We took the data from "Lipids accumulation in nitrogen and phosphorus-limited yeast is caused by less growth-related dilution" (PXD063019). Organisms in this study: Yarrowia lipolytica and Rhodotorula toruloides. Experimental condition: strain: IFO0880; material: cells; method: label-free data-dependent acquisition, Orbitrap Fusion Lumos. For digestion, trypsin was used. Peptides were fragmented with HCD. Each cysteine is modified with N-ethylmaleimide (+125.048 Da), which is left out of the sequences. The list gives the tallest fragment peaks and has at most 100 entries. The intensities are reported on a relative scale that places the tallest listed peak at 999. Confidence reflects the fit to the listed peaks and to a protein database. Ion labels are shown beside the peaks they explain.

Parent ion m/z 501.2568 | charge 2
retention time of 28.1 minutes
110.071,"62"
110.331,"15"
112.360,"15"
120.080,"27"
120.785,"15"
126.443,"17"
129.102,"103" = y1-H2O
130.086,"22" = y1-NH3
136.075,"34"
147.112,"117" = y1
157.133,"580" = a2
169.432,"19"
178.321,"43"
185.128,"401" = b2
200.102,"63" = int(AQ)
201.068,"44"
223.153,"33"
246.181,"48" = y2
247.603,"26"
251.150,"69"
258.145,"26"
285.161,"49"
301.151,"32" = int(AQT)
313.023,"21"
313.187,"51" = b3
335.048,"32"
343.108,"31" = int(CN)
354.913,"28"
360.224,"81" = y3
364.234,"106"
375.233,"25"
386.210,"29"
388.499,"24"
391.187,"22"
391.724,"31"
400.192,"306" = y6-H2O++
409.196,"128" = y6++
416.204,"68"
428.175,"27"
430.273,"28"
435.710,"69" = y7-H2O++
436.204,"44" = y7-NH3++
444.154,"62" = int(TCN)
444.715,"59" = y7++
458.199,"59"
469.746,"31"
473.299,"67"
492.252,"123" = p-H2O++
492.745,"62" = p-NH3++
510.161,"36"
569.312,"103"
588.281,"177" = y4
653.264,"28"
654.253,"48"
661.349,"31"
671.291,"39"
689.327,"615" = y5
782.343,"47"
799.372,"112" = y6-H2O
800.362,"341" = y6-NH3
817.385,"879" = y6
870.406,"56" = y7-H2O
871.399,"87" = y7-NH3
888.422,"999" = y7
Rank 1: IAQTCNVK
Assignment confidence: secure
Formula: C42H72N12O14S; Calculated monoisotopic mass: 1000.5012 Da; Error: -2.1 ppm; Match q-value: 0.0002; Order taken from the database: none